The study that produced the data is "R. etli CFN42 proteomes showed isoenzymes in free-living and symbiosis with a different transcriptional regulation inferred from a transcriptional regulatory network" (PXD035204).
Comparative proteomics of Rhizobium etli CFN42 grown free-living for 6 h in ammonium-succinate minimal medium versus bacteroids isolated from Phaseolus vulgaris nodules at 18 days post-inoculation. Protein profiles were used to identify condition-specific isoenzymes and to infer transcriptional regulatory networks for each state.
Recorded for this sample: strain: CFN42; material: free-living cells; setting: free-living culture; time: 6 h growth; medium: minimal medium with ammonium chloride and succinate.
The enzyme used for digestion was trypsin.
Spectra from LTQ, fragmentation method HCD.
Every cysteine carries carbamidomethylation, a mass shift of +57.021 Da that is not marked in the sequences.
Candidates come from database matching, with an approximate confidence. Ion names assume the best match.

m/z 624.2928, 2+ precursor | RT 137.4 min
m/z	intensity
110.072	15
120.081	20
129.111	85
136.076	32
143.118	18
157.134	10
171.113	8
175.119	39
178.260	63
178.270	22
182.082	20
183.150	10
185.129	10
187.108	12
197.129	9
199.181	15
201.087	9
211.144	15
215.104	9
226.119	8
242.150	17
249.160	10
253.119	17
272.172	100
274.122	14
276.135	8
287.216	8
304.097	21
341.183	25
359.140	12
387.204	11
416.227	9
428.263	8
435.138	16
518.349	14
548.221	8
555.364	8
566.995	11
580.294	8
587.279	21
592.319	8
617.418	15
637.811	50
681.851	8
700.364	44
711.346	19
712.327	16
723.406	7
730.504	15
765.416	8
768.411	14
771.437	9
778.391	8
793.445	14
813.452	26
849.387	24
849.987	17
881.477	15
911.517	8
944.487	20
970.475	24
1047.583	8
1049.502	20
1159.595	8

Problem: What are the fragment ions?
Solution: 175.119 -> y1 +R, 272.172 -> y2 +P, 387.204 -> y3 +D, 587.279 -> y5 +AE, 700.364 -> y6 +L, 813.452 -> y7 +I, 944.487 -> y8 +M, 304.097 -> b3 +DGM, 435.138 -> b4 +M, 548.221 -> b5 +I

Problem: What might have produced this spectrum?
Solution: DGMMILAEDPR 99%

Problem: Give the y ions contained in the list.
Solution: y1, y2, y3, y5, y6, y7 and y8.

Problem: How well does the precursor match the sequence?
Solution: Since the calculated m/z is 624.2916, the error works out to +2.0 ppm.

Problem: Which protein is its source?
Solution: Sulfate adenylyltransferase subunit 2 (cysD, Q2KB48), residues 235 to 245.

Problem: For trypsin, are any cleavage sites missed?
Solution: No missed sites.